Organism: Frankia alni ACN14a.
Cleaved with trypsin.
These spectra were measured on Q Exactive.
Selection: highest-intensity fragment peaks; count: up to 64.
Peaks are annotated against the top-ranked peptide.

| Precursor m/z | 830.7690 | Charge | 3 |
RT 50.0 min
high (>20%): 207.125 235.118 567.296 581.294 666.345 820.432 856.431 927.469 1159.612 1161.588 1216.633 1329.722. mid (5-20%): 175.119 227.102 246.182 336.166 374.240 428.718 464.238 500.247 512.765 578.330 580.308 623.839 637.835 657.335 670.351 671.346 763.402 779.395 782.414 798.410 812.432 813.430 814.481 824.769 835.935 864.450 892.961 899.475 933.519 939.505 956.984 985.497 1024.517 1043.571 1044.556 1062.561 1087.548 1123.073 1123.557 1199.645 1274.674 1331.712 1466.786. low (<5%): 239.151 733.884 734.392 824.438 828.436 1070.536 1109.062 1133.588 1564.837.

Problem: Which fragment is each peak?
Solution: 246.182 (y2 +VK); 374.240 (y4 +GA); 578.330 (y6 +GF); 763.402 (y8 +GQ); 820.432 (y9 +G); 933.519 (y10 +L); 1062.561 (y11 +E); 1159.612 (y12 +P); 580.308 (y12++); 1216.633 (y13 +G); 1329.722 (y14 +L); 1466.786 (y15 +H); 733.884 (y15++); 782.414 (y16++ +P); 500.247 (b4); 670.351 (b6 +GL); 856.431 (b7 +W); 428.718 (b7++); 927.469 (b8 +A); 464.238 (b8++); 1024.517 (b9 +P); 512.765 (b9++); 1161.588 (b10 +H); 581.294 (b10++); 1274.674 (b11 +L); 637.835 (b11++); 666.345 (b12++ +G); 779.395 (b14++ +PE); 835.935 (b15++ +L); 864.450 (b16++ +G); 892.961 (b17++ +G); 956.984 (b18++ +Q); 985.497 (b19++ +G); 1087.548 (b21++ +FG); 1123.073 (b22++ +A); 1044.556 (y11-H2O); 1109.062 (y22-H2O++); 239.151 (b2-NH3); 657.335 (b12-H2O++); 828.436 (a7); 899.475 (a8); 1133.588 (a10); 824.769 (p-H2O+++); 207.125 (int. PH-CO); 227.102 (int. PE); 235.118 (int. PH); 734.392 (y15++ M+1)

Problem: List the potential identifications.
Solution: VRDEGLWAPHLGPELGGQGFGAVK [99%]

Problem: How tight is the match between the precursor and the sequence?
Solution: Theoretical m/z = 830.7678, thus error = +1.5 ppm.